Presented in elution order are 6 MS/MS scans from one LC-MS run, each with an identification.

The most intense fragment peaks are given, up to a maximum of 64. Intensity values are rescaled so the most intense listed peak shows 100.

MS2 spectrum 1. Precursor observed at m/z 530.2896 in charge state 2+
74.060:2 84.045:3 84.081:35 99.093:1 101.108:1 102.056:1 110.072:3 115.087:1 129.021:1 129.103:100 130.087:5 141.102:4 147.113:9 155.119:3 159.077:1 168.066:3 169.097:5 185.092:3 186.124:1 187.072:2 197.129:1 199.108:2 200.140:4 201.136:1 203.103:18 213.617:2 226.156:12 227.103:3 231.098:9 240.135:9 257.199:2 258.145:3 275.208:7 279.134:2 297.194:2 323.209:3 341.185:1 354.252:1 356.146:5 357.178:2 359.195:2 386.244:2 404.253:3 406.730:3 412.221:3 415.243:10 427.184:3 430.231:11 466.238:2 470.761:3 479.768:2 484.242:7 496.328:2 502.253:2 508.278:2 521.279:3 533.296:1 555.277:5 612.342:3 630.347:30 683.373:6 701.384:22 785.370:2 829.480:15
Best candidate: TEKAPEEKK - 99%
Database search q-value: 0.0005
Marked peaks: [(147.113, "y1"), (275.208, "y2"), (404.253, "y3"), (533.296, "y4"), (630.347, "y5"), (701.384, "y6"), (829.480, "y7"), (415.243, "y7²⁺"), (479.768, "y8²⁺"), (231.098, "b2"), (359.195, "b3"), (430.231, "b4"), (785.370, "b7"), (129.103, "y1-H2O"), (130.087, "y1-NH3"), (257.199, "y2-H2O"), (386.244, "y3-H2O"), (258.145, "y4-H2O²⁺"), (612.342, "y5-H2O"), (683.373, "y6-H2O"), (406.730, "y7-NH3²⁺"), (470.761, "y8-H2O²⁺"), (341.185, "b3-H2O"), (412.221, "b4-H2O"), (74.060, "a1"), (203.103, "a2"), (521.279, "precursor-H2O²⁺"), (141.102, "int(AP-CO)"), (169.097, "int(AP)"), (199.108, "int(PE-CO)"), (200.140, "int(KA)"), (227.103, "int(PE)"), (297.194, "int(KAP)"), (356.146, "int(PEE)"), (427.184, "int(APEE)"), (484.242, "int(PEEK)"), (84.045, "Imm-E-H2O"), (84.081, "Imm-K-NH3"), (101.108, "Imm-K"), (102.056, "Imm-E")]

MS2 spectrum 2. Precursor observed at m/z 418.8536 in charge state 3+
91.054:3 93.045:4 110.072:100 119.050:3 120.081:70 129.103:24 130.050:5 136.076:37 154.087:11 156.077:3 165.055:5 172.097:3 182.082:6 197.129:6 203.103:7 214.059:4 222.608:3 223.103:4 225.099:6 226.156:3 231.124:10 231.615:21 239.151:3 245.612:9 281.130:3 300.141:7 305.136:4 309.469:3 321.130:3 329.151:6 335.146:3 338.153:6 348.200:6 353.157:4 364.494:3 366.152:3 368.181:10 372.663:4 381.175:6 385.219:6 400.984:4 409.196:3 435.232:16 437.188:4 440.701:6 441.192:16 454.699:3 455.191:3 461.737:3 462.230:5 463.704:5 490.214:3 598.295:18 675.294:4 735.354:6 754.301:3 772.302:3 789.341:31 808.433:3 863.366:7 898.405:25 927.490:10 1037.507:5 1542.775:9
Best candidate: HSQHANNHFY - 99%
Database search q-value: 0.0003
Marked peaks: [(182.082, "y1"), (329.151, "y2"), (225.099, "b2"), (353.157, "b3"), (490.214, "b4"), (245.612, "b4²⁺"), (281.130, "b5²⁺"), (675.294, "b6"), (338.153, "b6²⁺"), (789.341, "b7"), (463.704, "b8²⁺"), (335.146, "b3-H2O"), (772.302, "b7-NH3"), (454.699, "b8-H2O²⁺"), (455.191, "b8-NH3²⁺"), (366.152, "int(NNH)"), (437.188, "int(HANN)"), (110.072, "Imm-H"), (120.081, "Imm-F"), (136.076, "Imm-Y")]

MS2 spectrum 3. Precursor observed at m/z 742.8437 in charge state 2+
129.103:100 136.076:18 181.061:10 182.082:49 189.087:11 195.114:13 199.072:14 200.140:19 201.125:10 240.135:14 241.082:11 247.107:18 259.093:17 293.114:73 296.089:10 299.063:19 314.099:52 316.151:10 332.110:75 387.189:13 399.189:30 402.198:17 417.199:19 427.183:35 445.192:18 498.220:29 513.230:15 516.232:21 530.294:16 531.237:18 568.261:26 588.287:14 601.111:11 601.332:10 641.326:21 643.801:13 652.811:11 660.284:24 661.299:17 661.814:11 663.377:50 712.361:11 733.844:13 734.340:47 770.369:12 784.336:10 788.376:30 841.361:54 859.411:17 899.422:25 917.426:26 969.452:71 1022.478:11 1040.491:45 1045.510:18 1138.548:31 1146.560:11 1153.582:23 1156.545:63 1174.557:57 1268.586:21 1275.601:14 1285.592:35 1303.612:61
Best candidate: ESDLAKGSEKEEY - 99%
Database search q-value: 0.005
Marked peaks: [(182.082, "y1"), (568.261, "y4"), (784.336, "y6"), (841.361, "y7"), (969.452, "y8"), (1040.491, "y9"), (1153.582, "y10"), (1268.586, "y11"), (332.110, "b3"), (445.192, "b4"), (516.232, "b5"), (788.376, "b8"), (917.426, "b9"), (1045.510, "b10"), (1174.557, "b11"), (1303.612, "b12"), (293.114, "y2-H2O"), (1022.478, "y9-H2O"), (199.072, "b2-H2O"), (314.099, "b3-H2O"), (427.183, "b4-H2O"), (498.220, "b5-H2O"), (770.369, "b8-H2O"), (899.422, "b9-H2O"), (1156.545, "b11-H2O"), (1285.592, "b12-H2O"), (643.801, "b12-NH3²⁺"), (189.087, "a2"), (417.199, "a4"), (1146.560, "a11"), (1275.601, "a12"), (733.844, "precursor-H2O²⁺"), (734.340, "precursor-NH3²⁺"), (200.140, "int(AK)"), (241.082, "int(EE-H2O)"), (259.093, "int(EE)"), (316.151, "int(SDL)"), (387.189, "int(EKE)"), (402.198, "int(KGSE)"), (136.076, "Imm-Y")]

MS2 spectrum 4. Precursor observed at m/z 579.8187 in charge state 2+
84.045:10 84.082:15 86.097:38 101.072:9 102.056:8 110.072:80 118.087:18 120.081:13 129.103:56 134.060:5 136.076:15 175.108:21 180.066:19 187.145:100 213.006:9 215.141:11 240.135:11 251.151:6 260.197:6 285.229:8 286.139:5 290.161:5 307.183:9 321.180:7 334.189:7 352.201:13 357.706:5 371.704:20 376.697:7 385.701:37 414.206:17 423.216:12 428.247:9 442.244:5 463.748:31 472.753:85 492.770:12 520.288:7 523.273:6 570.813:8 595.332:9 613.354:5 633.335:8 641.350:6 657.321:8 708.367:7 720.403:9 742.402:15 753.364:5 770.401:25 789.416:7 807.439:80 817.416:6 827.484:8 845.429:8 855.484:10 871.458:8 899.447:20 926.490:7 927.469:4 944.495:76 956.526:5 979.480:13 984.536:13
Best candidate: TLHSRFLEGV - 99%
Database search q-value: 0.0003
Marked peaks: [(118.087, "y1"), (175.108, "y2"), (720.403, "y6"), (807.439, "y7"), (944.495, "y8"), (472.753, "y8²⁺"), (215.141, "b2"), (352.201, "b3"), (595.332, "b5"), (742.402, "b6"), (371.704, "b6²⁺"), (855.484, "b7"), (428.247, "b7²⁺"), (984.536, "b8"), (492.770, "b8²⁺"), (286.139, "y3-H2O"), (926.490, "y8-H2O"), (927.469, "y8-NH3"), (463.748, "y8-H2O²⁺"), (520.288, "y9-H2O²⁺"), (334.189, "b3-H2O"), (187.145, "a2"), (570.813, "precursor-H2O²⁺"), (251.151, "int(LH)"), (84.045, "Imm-E-H2O"), (86.097, "Imm-L/I"), (102.056, "Imm-E"), (110.072, "Imm-H"), (120.081, "Imm-F")]

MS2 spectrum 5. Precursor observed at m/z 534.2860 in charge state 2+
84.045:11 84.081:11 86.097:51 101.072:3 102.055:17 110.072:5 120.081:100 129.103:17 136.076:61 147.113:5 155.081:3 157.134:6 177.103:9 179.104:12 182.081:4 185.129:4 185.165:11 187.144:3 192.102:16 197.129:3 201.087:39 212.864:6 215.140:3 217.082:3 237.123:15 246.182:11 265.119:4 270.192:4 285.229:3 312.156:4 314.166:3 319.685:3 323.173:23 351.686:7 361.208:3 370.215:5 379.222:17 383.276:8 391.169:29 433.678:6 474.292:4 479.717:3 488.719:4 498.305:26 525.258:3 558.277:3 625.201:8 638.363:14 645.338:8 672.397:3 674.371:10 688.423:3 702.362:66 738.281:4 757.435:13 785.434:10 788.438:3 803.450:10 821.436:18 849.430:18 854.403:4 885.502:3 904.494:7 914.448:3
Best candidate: YTDTILDVK - 99%
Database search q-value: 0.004
Marked peaks: [(147.113, "y1"), (246.182, "y2"), (361.208, "y3"), (474.292, "y4"), (688.423, "y6"), (803.450, "y7"), (904.494, "y8"), (265.119, "b2"), (129.103, "y1-H2O"), (785.434, "y7-H2O"), (237.123, "a2"), (84.081, "Imm-K-NH3"), (86.097, "Imm-L/I"), (136.076, "Imm-Y")]
Apparently also in the isolation window: RLLDM[Oxidation]GFEA [z=2] - b2 270.192, b3 383.276, b4 498.305, b5 645.338, b6 702.362, b7 849.430

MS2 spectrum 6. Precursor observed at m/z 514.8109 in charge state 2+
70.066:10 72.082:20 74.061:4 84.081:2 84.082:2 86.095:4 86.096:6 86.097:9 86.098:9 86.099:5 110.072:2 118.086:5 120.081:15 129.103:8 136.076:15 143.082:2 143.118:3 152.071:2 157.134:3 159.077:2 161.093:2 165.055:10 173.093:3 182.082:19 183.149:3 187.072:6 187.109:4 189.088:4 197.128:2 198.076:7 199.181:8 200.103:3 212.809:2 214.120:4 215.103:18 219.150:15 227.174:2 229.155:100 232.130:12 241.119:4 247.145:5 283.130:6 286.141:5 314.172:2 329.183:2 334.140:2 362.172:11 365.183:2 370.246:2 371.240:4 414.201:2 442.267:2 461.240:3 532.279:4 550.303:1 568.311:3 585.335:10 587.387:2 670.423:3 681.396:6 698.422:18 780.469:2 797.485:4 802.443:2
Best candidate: KQLTNLVNV - 98%
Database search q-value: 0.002
Marked peaks: [(118.086, "y1"), (232.130, "y2"), (370.246, "b3"), (585.335, "b5"), (698.422, "b6"), (797.485, "b7"), (214.120, "y2-H2O"), (215.103, "y2-NH3"), (314.172, "y3-NH3"), (568.311, "b5-NH3"), (681.396, "b6-NH3"), (780.469, "b7-NH3"), (670.423, "a6"), (329.183, "int(LTN)"), (442.267, "int(LTNL)"), (72.082, "Imm-V"), (74.061, "Imm-T"), (84.081, "Imm-K-NH3"), (86.096, "Imm-L/I")]

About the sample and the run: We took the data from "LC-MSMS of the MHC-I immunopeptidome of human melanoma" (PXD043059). The sample originates from Homo sapiens. The experiment did not involve protease digestion of the sample. MS instrument: orbitrap.